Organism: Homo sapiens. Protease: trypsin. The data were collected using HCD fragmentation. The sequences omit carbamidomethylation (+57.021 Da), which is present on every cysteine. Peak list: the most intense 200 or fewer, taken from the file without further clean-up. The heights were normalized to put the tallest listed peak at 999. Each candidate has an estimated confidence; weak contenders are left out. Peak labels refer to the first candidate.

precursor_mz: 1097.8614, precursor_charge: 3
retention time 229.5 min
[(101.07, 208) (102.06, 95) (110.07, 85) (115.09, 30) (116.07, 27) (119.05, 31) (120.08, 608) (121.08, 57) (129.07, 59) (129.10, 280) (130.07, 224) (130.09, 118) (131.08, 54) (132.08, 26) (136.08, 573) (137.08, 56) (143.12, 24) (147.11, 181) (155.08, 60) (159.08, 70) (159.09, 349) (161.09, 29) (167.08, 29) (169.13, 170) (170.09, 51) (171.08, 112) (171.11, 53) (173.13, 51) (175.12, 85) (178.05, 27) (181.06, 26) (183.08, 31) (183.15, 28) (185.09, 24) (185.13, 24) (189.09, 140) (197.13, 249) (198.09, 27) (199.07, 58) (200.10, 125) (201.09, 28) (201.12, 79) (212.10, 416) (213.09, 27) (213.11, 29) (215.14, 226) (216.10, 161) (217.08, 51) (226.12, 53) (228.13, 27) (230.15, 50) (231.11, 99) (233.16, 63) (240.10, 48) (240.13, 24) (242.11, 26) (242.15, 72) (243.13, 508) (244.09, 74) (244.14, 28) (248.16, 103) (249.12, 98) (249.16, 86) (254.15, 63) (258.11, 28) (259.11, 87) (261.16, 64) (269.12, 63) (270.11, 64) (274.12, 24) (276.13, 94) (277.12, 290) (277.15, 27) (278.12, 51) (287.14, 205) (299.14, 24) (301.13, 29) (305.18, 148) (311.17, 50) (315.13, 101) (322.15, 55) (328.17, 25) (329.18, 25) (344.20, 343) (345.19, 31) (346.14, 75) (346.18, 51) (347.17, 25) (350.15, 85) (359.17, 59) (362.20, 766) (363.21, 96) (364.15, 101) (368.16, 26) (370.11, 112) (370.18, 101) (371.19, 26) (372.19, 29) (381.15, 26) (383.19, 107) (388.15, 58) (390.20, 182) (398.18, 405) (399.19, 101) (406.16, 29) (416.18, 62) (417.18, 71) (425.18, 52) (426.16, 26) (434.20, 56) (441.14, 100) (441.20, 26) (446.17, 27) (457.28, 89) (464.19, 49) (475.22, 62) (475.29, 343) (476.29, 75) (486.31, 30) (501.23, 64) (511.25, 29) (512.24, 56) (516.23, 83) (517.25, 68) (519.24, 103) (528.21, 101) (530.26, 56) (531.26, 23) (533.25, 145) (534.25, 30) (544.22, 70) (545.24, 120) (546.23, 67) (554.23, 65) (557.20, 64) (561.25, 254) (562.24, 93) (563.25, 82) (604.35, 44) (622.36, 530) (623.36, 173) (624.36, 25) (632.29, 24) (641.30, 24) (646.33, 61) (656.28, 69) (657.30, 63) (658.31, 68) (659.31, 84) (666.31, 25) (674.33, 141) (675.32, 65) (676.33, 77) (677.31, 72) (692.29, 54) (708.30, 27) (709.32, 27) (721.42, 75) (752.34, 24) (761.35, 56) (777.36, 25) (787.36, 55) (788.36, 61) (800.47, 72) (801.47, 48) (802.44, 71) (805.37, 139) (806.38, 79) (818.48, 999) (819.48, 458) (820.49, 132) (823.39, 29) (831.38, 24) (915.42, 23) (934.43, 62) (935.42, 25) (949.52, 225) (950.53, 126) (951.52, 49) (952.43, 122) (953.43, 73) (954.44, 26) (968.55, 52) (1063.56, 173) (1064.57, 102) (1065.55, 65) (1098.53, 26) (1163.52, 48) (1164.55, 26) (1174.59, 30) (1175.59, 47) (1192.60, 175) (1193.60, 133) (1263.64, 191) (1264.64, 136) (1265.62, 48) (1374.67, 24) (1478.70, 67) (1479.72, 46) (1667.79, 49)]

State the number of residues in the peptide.
A total of 29 residues.

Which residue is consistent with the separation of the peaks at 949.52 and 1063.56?
Here the gap is 114.04, a match for asparagine (N) with its residue mass of 114.04.

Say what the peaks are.
- imm. Q, 101.07
- imm. E, 102.06
- y2-NH3 2+, 116.07
- imm. F, 120.08
- imm. F 13C, 121.08
- y1-H2O, 129.10
- y1-NH3, 130.09
- internal SA-CO, 131.08
- imm. Y, 136.08
- imm. Y 13C, 137.08
- internal LG-CO, 143.12
- y1, 147.11
- internal SA, 159.08
- imm. W, 159.09
- internal ST-CO, 161.09
- internal PV-CO, 169.13
- internal ST-H2O, 171.08
- internal LG, 171.11
- internal IS-CO, 173.13
- internal AE-H2O, 183.08
- internal ST, 189.09
- internal PV, 197.13
- internal SQ-H2O, 198.09
- internal ES-H2O, 199.07
- internal AQ, 200.10
- internal AE, 201.09
- internal IS, 201.12
- internal PN, 212.10
- internal PN 13C, 213.11
- a2, 215.14
- internal SQ, 216.10
- internal ES, 217.08
- internal LGG, 228.13
- y2-H2O, 230.15
- internal FL-CO, 233.16
- b2, 243.13
- internal EN, 244.09
- b2 13C, 244.14
- y2, 248.16
- internal EF-CO, 249.12
- internal EF-H2O, 259.11
- internal FL, 261.16
- internal SAQ-H2O, 269.12
- internal QF, 276.13
- internal EF, 277.12
- internal EF 13C, 278.12
- internal SAQ, 287.14
- internal NW, 301.13
- y3, 305.18
- internal AEN, 315.13
- internal WY-CO, 322.15
- internal MPV, 328.17
- internal LGGT, 329.18
- y4-H2O, 344.20
- internal FES-H2O, 346.14
- internal WY, 350.15
- internal FPN, 359.17
- y4, 362.20
- y4 13C, 363.21
- internal FES, 364.15
- b3-H2O, 372.19
- internal EFE-H2O, 388.15
- b3, 390.20
- internal PNW, 398.18
- internal EFE, 406.16
- internal SAQF, 434.20
- y5-H2O, 457.28
- internal NWY, 464.19
- y5, 475.29
- y5 13C, 476.29
- b4-H2O, 501.23
- b4, 519.24
- internal PNWY, 561.25
- y6-H2O, 604.35
- y6, 622.36
- y6 13C, 623.36
- y6 13C2, 624.36
- b6-H2O, 659.31
- internal PNWYI, 674.33
- b6, 677.31
- y7, 721.42
- b7-H2O, 787.36
- y8-H2O, 800.47
- y8-H2O 13C, 801.47
- b7, 805.37
- b7 13C, 806.38
- y8, 818.48
- y8 13C, 819.48
- y8 13C2, 820.49
- b8-H2O, 934.43
- b8-H2O 13C, 935.42
- y9, 949.52
- y9 13C, 950.53
- y9 13C2, 951.52
- b8, 952.43
- b8 13C, 953.43
- b8 13C2, 954.44
- y10, 1063.56
- y10 13C, 1064.57
- y11-H2O, 1174.59
- y11-NH3, 1175.59
- y11, 1192.60
- y11 13C, 1193.60
- y12, 1263.64
- y12 13C, 1264.64
- y13-NH3, 1374.67

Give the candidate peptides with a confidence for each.
  LEFESAQFPNWYISTSQAENMPVFLGGTK	0.99